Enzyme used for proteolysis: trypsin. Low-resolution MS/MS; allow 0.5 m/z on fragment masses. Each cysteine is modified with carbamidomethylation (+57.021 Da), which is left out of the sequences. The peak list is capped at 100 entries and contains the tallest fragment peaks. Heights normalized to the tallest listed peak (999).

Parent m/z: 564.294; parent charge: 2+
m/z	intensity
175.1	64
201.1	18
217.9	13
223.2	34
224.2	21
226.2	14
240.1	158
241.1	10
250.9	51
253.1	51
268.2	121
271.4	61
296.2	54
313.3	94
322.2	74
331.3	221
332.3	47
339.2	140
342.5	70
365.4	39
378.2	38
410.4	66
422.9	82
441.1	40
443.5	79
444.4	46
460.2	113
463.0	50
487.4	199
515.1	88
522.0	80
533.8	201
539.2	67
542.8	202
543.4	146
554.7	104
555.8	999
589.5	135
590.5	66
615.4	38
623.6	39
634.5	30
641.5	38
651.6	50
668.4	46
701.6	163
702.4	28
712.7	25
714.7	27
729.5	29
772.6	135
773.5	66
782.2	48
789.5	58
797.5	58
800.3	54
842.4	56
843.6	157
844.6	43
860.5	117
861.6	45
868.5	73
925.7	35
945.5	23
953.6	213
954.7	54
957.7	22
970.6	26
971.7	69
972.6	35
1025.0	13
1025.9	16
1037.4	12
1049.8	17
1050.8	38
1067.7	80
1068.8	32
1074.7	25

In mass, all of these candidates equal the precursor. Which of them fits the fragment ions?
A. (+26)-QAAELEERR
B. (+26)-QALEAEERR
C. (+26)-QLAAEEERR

C: (+26)-QLAAEEERR. Counting the matched b and y ions gives 11 for A, 12 for B and 14 for C.

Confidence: good, 90%
Ions assigned:
- y1, 175.1
- y2, 331.3
- y3, 460.2
- y4, 589.5
- y6, 789.5
- y7, 860.5
- y8^2+, 487.4
- b2, 268.2
- b3, 339.2
- b4, 410.4
- b6, 668.4
- b7, 797.5
- b8, 953.6
- y2-18, 313.3
- y6-17, 772.6
- y7-18, 842.4
- b3-17, 322.2
- a2, 240.1
- y4 isotope, 590.5
- y6-17 isotope, 773.5
- y7 isotope, 861.6
- b8 isotope, 954.7